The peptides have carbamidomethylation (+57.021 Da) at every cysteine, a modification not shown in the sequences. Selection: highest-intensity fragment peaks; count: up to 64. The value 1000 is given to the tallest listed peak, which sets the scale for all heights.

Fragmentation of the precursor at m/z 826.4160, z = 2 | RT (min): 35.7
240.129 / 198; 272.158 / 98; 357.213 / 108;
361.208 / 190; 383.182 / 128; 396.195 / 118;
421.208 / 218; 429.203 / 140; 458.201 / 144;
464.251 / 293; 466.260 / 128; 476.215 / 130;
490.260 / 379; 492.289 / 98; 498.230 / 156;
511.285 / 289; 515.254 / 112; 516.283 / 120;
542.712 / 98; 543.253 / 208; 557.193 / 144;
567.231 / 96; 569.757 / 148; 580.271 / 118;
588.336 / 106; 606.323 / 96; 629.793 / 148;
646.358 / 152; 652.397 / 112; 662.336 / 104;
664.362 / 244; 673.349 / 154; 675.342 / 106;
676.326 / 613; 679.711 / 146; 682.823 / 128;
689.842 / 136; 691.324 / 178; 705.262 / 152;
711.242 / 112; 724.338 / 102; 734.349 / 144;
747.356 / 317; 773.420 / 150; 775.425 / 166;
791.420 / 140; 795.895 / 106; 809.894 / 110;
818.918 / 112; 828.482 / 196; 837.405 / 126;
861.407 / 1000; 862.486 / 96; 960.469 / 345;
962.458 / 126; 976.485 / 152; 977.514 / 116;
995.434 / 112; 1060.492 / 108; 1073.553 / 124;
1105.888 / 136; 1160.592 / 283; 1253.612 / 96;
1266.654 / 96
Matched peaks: b3 (272.158), internal LGYS (421.208), y4 (490.260), y12^2 (662.336), y6 (676.326), y7 (747.356), b8-18 (773.420), b8 (791.420), y8 (861.407), y9 (960.469), y10 (1073.553), y11 (1160.592)
Proposed sequence: TGLGYSLVNAGEESVR
Posterior probability: 0.99
Other candidates: n/a
PTMs: none
Molecular formula: C70H114N20O26
Calculated mass: 1650.8213 Da
Precursor mass error: -2.3 ppm
Observed mass: 1650.817 Da

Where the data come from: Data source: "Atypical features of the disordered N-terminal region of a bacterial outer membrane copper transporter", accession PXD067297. The biological source of the sample is Caulobacter vibrioides NA1000. Experimental condition: strain: NA1000; medium: PYE. Enzymatic digestion was performed using trypsin. Data were collected on timsTOF Pro.